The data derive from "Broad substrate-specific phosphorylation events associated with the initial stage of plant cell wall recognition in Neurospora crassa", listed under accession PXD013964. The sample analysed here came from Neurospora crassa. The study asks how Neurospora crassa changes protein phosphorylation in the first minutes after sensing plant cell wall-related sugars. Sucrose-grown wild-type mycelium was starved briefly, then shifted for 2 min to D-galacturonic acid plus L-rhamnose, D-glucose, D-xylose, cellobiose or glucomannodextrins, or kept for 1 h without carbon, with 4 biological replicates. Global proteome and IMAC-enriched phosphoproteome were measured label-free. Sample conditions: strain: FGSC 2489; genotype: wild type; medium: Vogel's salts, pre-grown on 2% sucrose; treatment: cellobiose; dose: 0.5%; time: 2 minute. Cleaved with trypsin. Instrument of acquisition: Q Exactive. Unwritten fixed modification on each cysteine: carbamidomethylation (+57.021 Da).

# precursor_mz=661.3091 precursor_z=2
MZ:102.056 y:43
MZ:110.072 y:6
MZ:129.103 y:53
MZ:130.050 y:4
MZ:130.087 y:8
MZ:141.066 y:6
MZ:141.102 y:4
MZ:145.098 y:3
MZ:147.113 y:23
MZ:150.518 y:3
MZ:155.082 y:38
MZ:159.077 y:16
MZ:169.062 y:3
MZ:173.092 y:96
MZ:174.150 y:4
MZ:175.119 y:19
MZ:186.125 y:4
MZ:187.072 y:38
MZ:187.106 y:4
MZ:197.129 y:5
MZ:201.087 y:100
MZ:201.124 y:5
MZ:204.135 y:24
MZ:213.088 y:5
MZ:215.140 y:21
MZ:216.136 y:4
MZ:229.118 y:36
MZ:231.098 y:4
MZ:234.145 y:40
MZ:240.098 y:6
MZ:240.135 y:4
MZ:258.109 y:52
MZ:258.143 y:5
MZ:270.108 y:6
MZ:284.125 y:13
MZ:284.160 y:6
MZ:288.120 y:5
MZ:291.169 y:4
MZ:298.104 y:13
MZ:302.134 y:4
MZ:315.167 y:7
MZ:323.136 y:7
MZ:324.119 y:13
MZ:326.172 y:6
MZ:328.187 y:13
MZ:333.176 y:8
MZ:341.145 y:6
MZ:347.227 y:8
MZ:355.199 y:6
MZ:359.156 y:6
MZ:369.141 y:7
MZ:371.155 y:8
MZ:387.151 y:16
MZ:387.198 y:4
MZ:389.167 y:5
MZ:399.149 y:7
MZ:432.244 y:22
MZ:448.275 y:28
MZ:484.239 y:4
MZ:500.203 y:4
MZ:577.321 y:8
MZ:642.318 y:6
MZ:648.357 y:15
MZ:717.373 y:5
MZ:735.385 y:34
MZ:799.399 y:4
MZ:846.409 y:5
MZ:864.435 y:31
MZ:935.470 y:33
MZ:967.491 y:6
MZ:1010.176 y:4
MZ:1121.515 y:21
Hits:
#1 AEGEAESAETISK (99%)
PTMs: none
Formula: C53H88N14O25
Mass error: -0.6 ppm
Cleavages seen: 11 of 12
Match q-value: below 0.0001
Source protein: Prohibitin (NCU08946, Q1K6R7)
Position in protein: 214-226
Taxon: Neurospora crassa
Peak assignments: y1 at 147.113 | y2 at 234.145 | y3 at 347.227 | y4 at 448.275 | y5 at 577.321 | y6 at 648.357 | y7 at 735.385 | y8 at 864.435 | y9 at 935.470 | b2 at 201.087 | b3 at 258.109 | b4 at 387.151 | y1-18 at 129.103 | y1-17 at 130.087 | y2-18 at 216.136 | y7-18 at 717.373 | b3-18 at 240.098 | b4-18 at 369.141 | a2 at 173.092 | a4 at 359.156 | internal SA-18 at 141.066 | internal SA at 159.077 | internal EG-18 at 169.062 | internal EG at 187.072 | internal TI-18 at 197.129 | internal IS at 201.124 | internal ET-18 at 213.088 | internal TI at 215.140 | internal ET at 231.098 | internal AES-18 at 270.108 | internal AET-18 at 284.125 | internal AES at 288.120 | internal AET at 302.134 | internal SAET at 389.167 | imm E at 102.056